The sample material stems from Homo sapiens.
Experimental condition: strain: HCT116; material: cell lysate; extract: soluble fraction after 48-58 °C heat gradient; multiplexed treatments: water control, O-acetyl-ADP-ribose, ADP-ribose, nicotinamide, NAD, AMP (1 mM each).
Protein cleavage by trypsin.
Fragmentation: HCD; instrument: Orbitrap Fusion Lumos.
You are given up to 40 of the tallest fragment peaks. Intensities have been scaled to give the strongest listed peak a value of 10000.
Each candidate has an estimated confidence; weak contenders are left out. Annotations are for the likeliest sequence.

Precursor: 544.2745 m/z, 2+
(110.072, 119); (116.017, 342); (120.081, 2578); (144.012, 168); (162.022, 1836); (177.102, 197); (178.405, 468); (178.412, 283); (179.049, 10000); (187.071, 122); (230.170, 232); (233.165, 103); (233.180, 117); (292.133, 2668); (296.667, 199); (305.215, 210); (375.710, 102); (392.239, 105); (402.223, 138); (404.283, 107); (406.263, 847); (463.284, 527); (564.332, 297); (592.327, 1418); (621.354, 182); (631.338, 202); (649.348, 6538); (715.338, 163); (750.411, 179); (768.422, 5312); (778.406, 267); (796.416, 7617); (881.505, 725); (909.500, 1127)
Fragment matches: 179.049 y1 +C[Carbamidomethyl], 292.133 y2 +L, 406.263 b1 +[TMTpro]-T, 463.284 b2 +G, 592.327 b3 +E, 649.348 b4 +G, 796.416 b5 +F, 909.500 b6 +L, 631.338 b4-H2O, 778.406 b5-H2O, 564.332 a3, 621.354 a4, 768.422 a5, 881.505 a6, 187.071 int(GE), 120.081 immonium F, 305.215 intact tag
Best hit: [TMTpro]-TGEGFLC[Carbamidomethyl] - 99%
PTMs: a TMTpro tag on the N-terminus and carbamidomethylation on C7
Theoretical neutral mass: 1086.5340 Da
Backbone bonds with an ion: 6 of 6
Measured neutral mass: 1086.534 Da
Peptide ends: one end was not made by the enzyme
Residues the ladder does not order: none